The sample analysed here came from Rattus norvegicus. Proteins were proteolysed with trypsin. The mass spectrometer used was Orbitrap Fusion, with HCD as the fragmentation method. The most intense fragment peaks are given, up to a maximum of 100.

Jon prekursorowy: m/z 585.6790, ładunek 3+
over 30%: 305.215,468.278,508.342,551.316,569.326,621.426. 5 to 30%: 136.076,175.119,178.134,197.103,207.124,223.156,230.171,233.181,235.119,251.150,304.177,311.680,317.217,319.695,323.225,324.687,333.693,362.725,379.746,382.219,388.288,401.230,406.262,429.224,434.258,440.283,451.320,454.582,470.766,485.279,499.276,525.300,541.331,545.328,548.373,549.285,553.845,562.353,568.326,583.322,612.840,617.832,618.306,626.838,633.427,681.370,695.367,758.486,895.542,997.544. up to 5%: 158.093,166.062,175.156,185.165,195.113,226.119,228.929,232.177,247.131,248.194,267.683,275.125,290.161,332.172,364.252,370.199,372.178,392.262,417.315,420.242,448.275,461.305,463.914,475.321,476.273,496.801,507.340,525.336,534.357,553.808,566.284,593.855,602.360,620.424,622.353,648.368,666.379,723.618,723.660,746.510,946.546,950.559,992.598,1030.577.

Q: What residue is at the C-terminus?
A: Lysine (K).

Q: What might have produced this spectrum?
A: [TMTpro]-YTPPPHHLGK[TMTpro] 99%

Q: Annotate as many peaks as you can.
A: 136.076 (imm Y); 305.215 (intact tag); 332.172 (int(PPH)); 372.178 (int(PHH)); 379.746 (y4^2); 429.224 (int(PPPH)); 440.283 (a1); 448.275 (y5^2); 451.320 (y1); 468.278 (b1); 496.801 (y6^2); 499.276 (b6^2); 508.342 (y2); 541.331 (a2); 545.328 (y7^2); 551.316 (b2-18); 566.284 (int(PPPHH)); 569.326 (b2); 593.855 (y8^2); 621.426 (y3); 648.368 (b3-18); 666.379 (b3); 758.486 (y4); 895.542 (y5); 992.598 (y6); 997.544 (b6)